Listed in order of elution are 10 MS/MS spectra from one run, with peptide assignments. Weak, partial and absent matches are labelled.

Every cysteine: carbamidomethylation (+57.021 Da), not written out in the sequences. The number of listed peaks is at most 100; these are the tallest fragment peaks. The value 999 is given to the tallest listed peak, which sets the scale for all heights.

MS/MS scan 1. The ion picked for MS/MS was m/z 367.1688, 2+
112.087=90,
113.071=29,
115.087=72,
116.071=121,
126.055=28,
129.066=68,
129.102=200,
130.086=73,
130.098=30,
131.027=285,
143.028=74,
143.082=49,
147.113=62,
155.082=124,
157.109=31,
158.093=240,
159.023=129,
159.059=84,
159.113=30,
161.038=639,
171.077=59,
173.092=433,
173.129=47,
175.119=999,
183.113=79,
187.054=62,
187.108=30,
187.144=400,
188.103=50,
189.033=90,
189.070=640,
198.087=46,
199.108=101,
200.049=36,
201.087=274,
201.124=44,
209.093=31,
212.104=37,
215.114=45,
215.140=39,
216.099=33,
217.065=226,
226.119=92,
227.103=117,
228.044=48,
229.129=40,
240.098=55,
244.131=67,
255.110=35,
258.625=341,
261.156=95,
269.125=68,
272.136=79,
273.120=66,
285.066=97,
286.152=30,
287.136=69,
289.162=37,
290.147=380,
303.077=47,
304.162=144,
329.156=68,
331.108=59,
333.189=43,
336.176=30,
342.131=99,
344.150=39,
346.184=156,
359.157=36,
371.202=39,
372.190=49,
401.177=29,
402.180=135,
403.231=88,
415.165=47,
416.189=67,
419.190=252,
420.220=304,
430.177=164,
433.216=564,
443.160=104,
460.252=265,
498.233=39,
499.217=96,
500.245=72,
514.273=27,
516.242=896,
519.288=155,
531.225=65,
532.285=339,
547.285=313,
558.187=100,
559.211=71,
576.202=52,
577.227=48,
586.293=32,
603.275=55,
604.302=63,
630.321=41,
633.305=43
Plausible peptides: unidentified
Measured neutral mass: 732.323 Da

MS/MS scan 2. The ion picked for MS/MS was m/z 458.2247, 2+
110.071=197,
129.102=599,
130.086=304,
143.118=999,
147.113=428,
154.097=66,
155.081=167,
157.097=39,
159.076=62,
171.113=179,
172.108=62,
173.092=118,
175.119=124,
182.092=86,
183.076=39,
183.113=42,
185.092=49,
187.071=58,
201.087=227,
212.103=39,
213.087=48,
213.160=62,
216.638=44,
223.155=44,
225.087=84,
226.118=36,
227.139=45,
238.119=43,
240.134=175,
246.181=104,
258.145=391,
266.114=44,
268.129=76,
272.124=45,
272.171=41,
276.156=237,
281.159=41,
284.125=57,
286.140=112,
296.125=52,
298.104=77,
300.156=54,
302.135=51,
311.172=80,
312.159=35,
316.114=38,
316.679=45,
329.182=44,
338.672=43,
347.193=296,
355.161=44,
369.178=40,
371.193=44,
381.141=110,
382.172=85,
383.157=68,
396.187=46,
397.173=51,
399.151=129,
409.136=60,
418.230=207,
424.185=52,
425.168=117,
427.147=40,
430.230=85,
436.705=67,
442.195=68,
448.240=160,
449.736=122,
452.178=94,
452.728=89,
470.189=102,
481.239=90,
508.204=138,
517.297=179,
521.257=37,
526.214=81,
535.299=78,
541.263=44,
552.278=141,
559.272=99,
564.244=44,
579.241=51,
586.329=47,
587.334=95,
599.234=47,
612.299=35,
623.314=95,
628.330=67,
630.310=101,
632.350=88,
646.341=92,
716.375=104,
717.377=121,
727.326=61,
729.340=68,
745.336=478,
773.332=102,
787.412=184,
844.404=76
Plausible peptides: no peptide assigned
Measured neutral mass: 914.435 Da

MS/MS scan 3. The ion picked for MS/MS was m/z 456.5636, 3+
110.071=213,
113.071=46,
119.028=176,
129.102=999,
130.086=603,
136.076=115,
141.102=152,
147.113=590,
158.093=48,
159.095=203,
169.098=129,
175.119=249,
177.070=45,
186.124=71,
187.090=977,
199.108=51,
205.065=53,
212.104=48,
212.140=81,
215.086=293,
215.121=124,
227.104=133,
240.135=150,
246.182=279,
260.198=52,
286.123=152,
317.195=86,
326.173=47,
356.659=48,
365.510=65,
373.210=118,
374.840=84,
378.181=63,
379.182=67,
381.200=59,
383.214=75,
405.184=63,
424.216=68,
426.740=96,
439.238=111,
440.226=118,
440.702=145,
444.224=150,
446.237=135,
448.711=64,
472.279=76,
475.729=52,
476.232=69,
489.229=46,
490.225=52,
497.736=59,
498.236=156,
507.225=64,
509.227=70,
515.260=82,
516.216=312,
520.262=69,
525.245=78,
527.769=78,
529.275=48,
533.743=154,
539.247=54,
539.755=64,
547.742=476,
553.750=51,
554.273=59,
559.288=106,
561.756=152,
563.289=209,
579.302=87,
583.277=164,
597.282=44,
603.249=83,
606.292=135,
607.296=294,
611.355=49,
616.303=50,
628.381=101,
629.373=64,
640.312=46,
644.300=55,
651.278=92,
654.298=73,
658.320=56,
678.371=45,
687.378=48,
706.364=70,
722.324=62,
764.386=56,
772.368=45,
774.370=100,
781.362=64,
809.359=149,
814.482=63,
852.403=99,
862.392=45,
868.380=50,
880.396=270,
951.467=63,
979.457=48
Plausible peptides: none found
Measured neutral mass: 1366.669 Da

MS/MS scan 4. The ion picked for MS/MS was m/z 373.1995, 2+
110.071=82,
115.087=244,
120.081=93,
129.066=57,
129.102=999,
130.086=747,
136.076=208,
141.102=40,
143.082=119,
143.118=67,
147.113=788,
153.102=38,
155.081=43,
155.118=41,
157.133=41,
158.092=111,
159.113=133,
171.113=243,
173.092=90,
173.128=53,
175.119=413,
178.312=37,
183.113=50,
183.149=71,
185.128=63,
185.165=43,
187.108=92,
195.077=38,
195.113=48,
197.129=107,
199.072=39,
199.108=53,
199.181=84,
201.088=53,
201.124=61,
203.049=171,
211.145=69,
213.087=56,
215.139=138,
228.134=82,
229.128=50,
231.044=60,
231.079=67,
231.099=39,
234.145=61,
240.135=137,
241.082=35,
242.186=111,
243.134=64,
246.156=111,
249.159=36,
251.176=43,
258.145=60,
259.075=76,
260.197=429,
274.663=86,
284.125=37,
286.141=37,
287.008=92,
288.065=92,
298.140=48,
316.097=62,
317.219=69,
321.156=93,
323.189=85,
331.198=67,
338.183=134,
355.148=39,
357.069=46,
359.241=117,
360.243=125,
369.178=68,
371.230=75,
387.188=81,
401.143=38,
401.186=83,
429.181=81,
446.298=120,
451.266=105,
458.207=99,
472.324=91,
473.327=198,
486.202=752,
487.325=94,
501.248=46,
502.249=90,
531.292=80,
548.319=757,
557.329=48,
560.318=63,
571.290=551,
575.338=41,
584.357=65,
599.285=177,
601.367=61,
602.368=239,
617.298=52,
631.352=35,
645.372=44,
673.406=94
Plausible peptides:
* M[Oxidation]E[Dehydrated]GIGLK, probability 90%
Chemical formula: C32H56N8O10S | Calculated monoisotopic mass: 744.3840 Da | Measured neutral mass: 744.384 Da | Residues the ladder does not order: M1-E2
Interpreted peaks: y1-H2O (129.102), y1 (147.113), b5 (486.202), y1-NH3 (130.086), a6 (571.290), y2 (260.197), b6 (599.285), y2-H2O (242.186), a5 (458.207), y5 (487.325), a4 (401.186), GIG internal (228.134), b4 (429.181), b2 (259.075), y3 (317.219), a2 (231.079), b3 (316.097), b2-CH4SO (195.077)

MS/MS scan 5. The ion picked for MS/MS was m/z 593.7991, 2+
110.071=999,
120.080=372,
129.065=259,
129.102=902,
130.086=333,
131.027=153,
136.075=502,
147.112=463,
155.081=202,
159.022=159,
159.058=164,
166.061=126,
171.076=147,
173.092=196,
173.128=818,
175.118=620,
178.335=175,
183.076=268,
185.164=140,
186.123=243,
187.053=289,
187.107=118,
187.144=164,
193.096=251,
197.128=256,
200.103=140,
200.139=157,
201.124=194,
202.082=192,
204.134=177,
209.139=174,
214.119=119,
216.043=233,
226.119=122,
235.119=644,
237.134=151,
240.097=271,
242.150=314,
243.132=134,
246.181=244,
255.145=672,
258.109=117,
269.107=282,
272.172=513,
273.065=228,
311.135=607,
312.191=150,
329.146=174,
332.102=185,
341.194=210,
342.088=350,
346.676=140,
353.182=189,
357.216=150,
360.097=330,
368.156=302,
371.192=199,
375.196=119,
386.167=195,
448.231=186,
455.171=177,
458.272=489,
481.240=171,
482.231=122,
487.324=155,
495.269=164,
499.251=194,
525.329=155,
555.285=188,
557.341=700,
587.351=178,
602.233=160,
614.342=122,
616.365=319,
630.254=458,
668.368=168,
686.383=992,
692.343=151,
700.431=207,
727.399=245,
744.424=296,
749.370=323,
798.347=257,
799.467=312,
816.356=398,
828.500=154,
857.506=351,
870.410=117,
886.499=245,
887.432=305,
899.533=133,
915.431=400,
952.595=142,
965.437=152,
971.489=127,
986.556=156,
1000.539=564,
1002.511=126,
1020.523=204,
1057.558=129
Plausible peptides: no reliable match
Measured neutral mass: 1185.584 Da

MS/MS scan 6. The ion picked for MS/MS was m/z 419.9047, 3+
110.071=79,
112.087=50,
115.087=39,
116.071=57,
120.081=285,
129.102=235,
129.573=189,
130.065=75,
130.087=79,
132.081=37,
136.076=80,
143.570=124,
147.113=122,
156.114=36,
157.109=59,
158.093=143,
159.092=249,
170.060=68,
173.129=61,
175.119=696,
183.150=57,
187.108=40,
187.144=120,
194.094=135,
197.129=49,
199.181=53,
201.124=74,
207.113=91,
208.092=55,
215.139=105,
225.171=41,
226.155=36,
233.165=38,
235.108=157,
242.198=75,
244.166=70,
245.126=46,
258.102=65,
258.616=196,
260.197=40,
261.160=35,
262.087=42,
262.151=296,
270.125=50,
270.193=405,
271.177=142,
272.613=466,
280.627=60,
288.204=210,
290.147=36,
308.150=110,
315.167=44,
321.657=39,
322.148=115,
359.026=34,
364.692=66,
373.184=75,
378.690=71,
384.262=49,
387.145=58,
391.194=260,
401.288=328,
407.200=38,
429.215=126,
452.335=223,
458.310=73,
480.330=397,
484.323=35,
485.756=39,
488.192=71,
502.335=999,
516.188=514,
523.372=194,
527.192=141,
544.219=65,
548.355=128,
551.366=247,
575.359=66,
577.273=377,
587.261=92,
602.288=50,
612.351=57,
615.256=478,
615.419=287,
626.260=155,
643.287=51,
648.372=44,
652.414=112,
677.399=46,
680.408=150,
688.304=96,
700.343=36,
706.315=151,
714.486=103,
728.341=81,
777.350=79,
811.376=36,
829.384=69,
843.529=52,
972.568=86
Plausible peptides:
* M[Oxidation]RE[Dehydrated]EVITLIR, probability 75%
* M[Oxidation]REE[Dehydrated]VITLIR, probability 5%
Same sequence; the site is what is uncertain.
Measured neutral mass: 1256.692 Da
Interpreted peaks for the first candidate: y4 (502.335), y1 (175.119), b4²⁺ (272.613), y2-H2O (270.193), y3 (401.288), y5 (615.419), y2 (288.204), b5-NH3 (626.260), y1-NH3 (158.093), y2-NH3 (271.177), b4-NH3 (527.192), b7²⁺ (429.215), b2-H2O²⁺ (143.570), b5²⁺ (322.148), y6 (714.486), b6²⁺ (378.690), b4 (544.219), y1-H2O (157.109), b3²⁺ (208.092), y7 (843.529), b5 (643.287), imm. R-NH3 (112.087), y3-NH3 (384.262), b8²⁺ (485.756), y4-H2O (484.323)

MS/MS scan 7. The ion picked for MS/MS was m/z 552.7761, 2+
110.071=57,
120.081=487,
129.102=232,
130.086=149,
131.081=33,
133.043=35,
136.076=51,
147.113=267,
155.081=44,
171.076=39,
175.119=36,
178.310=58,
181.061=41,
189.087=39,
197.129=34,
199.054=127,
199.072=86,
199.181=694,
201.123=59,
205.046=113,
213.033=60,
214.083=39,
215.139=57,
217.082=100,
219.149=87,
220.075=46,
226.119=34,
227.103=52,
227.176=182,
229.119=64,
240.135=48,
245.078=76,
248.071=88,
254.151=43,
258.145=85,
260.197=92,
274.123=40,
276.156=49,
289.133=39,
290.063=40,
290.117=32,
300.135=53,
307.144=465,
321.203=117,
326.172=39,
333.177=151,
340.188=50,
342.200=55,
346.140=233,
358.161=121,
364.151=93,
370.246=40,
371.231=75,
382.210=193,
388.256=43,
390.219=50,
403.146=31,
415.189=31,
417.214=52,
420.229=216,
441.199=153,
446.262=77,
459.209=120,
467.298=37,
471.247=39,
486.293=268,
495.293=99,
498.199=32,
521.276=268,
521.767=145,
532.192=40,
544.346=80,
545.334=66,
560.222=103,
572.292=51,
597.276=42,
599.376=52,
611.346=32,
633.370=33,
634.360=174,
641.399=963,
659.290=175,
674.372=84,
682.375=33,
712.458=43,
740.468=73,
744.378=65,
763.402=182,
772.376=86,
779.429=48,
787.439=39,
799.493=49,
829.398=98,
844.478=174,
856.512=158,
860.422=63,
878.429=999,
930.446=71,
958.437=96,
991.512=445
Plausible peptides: no reliable match
Measured neutral mass: 1103.538 Da

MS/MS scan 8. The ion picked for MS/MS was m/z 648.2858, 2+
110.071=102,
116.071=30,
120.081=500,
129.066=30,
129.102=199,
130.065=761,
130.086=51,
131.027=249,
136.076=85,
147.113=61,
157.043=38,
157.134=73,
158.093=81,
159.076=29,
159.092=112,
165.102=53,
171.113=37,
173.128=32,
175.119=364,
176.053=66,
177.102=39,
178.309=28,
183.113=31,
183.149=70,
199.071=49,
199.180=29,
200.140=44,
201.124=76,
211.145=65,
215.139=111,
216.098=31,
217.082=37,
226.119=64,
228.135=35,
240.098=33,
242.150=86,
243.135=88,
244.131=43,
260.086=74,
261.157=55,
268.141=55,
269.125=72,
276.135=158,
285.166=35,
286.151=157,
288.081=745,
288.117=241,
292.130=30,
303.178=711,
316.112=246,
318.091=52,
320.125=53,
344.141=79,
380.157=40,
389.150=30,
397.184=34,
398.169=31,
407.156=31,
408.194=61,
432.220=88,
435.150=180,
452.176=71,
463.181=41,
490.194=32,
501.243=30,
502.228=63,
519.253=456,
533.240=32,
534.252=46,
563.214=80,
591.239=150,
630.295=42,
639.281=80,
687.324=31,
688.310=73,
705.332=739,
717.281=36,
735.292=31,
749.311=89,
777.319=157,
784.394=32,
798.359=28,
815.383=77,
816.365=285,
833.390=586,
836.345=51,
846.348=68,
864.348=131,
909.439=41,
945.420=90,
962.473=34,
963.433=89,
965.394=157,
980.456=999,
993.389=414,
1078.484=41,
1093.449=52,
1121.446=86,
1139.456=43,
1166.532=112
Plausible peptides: no reliable match
Measured neutral mass: 1294.557 Da

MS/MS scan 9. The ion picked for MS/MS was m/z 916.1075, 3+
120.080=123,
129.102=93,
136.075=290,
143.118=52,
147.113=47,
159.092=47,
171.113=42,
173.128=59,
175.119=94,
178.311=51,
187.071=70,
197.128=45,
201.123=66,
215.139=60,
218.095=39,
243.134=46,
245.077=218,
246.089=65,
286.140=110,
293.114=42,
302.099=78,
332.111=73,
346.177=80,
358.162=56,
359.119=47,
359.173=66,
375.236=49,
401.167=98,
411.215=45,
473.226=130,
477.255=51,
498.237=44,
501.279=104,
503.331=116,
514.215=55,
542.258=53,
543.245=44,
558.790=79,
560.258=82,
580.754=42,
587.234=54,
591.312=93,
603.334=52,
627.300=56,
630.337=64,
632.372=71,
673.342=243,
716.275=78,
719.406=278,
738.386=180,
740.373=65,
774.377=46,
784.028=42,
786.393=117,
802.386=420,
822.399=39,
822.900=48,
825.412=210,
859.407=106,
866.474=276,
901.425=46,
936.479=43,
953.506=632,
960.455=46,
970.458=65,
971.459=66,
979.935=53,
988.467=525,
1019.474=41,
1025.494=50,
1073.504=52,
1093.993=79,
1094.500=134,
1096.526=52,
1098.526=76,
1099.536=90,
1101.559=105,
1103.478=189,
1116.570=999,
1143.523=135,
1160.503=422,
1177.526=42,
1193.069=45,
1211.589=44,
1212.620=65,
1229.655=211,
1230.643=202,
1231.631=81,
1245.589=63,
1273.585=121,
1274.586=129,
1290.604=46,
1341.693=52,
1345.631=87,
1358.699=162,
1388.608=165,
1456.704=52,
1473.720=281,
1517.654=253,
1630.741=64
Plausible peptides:
* M[Oxidation]VMIS[Dehydrated]LEGEDGLDEIYSFSESLRK, probability 25%
* MVM[Oxidation]IS[Dehydrated]LEGEDGLDEIYSFSESLRK, probability 15%
* M[Oxidation]VMISLE[Dehydrated]GEDGLDEIYSFSESLRK, probability 15%
* M[Oxidation]VMISLEGED[Dehydrated]GLDEIYSFSESLRK, probability 10%
Same sequence; the site is what is uncertain.
Measured neutral mass: 2745.301 Da
Interpreted peaks for the first candidate: y9 (1116.570), y8 (953.506), b11 (1160.503), b7 (802.386), imm. Y (136.075), y12 (1473.720), y6 (719.406), y7 (866.474), b14 (1517.654), b6 (673.342), ED internal (245.077), y10 (1229.655), b10 (1103.478), b7-CH4SO (738.386), b13 (1388.608), y11 (1358.699), b4-H2O (473.226), b12+i (1274.586), imm. F (120.080), b12 (1273.585), y4 (503.331), DGL internal (286.140), b8 (859.407), DGLD internal (401.167), y1-H2O (129.102), y9-NH3 (1099.536), b5 (560.258), y9²⁺ (558.790), GED internal (302.099), y5 (632.372), EG internal (187.071), SL internal (201.123), y10-NH3 (1212.620), b15 (1630.741), a12 (1245.589), LE-CO internal (215.139), SL-CO internal (173.128), LDE internal (358.162), y12-NH3 (1456.704), GL-CO internal (143.118), y8²⁺ (477.255), y1 (147.113), GEDG internal (359.119), LE internal (243.134), y8-NH3 (936.479), GL internal (171.113)

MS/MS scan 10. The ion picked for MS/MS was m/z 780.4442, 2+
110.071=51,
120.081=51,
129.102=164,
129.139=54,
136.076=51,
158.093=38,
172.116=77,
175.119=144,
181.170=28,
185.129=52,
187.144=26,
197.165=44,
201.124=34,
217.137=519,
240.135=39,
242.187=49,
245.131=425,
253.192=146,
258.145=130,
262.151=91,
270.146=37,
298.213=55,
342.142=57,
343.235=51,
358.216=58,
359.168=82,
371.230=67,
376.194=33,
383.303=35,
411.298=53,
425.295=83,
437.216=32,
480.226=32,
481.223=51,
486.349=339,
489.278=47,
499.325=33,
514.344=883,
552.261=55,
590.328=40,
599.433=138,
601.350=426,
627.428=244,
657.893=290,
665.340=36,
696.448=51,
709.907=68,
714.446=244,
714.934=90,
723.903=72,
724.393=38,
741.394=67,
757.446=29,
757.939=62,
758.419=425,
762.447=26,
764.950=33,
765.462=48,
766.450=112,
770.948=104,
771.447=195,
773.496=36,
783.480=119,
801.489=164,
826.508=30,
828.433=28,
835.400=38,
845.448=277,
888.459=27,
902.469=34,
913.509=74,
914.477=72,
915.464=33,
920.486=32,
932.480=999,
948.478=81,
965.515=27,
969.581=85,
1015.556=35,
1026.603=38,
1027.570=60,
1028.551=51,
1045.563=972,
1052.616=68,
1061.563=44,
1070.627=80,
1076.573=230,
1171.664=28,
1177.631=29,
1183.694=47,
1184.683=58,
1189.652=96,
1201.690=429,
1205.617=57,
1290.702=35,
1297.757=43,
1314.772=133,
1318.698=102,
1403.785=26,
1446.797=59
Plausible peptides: unknown
Measured neutral mass: 1558.874 Da

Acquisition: Sample from Homo sapiens. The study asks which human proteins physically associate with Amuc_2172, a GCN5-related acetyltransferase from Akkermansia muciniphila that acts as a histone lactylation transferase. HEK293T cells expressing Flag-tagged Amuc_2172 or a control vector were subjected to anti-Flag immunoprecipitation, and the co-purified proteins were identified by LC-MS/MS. Sample details: strain: HEK293T; material: cells; genotype: overexpression of Flag-tagged Amuc_2172; treatment: bait: Flag-Amuc_2172; extract: anti-Flag immunoprecipitation. Digested with trypsin. Spectra were acquired by HCD fragmentation; the instrument was Orbitrap Fusion Lumos.